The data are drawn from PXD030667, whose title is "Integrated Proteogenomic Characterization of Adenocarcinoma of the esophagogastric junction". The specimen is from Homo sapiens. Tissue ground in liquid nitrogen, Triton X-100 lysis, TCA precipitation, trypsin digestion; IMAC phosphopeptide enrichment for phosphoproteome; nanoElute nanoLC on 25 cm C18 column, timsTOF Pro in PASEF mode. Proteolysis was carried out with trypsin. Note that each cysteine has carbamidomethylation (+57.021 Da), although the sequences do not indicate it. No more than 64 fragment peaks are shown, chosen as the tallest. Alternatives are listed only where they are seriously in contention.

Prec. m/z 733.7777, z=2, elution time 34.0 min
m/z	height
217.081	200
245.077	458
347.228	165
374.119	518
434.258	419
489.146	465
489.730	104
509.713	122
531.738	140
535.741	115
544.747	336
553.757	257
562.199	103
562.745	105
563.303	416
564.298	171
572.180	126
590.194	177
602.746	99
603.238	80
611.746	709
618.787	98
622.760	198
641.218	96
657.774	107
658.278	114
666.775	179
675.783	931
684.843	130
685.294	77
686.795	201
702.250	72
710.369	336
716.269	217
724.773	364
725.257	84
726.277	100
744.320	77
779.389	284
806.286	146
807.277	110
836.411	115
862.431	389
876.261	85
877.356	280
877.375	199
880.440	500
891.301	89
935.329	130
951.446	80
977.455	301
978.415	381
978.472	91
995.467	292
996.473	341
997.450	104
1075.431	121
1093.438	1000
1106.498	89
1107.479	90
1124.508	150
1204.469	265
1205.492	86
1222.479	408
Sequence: DEEDTS[Phospho]FESLSK (prob. 99%)
PTMs: phosphorylation on S6
Calculated monoisotopic mass: 1465.5498 Da
Precursor error: -6.1 ppm
Matched intensity: 60%
Protein: TRAF family member-associated NF-kappa-B activator (TANK, Q92844)
Residues: 220-231
Precursor neutral mass: 1465.541 Da
Order not shown by the fragments: D1-E2, L10-K12
Annotated peaks: a2 217.08; b2 245.08; y3 347.23; b3 374.12; y4 434.26; b4 489.15; a5 562.20; y5 563.30; b5-H2O 572.18; b5 590.19; y10-H2O 2+ 602.75; y10-NH3 2+ 603.24; y10 2+ 611.75; y6 710.37; p-H2O 2+ 724.77; y7-H3PO4 779.39; b7-H3PO4 806.29; y7 877.38; y8-H3PO4 880.44; b8-H3PO4 935.33; y8 978.42; y9-H3PO4 995.47; y9-H3PO4 iso1 996.47; y9-H2O 1075.43; y9 1093.44; y10-H3PO4 1124.51; y10-H2O 1204.47; y10 1222.48